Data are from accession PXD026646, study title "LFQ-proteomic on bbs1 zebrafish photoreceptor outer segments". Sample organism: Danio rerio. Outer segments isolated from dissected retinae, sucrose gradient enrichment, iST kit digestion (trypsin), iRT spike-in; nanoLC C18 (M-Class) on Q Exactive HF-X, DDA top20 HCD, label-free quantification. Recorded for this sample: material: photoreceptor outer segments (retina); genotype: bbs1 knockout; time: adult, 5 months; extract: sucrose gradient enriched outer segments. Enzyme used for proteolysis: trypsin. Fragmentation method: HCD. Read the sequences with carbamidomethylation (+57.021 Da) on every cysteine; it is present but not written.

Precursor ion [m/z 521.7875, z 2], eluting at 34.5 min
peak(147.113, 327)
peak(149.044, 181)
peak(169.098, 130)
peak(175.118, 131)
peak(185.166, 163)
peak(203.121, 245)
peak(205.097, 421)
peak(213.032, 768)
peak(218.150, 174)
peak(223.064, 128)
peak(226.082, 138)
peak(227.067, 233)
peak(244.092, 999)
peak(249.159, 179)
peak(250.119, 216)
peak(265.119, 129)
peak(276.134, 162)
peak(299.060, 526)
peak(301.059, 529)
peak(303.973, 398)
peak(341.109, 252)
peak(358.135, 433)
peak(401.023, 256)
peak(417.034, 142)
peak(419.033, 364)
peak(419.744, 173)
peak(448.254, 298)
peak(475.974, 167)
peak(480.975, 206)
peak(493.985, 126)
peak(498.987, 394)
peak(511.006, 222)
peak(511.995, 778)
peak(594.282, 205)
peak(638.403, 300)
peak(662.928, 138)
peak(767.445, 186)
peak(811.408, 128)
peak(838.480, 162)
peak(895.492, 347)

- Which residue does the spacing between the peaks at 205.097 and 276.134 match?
  gap=71.037; residue=alanine (A); residue mass=71.037

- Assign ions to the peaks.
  {"y1": 147.113, "y2": 218.150, "y6": 638.403, "y7": 767.445, "y8": 838.480, "y8(2+)": 419.744, "y9": 895.492, "y9(2+)": 448.254, "b2": 205.097, "b3": 276.134}

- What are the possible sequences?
  FGAEGHLIAK [99%]

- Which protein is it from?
  Uncharacterized protein isoform X1 (LOC100334619, A0AC58IGK9), residues 160 to 169.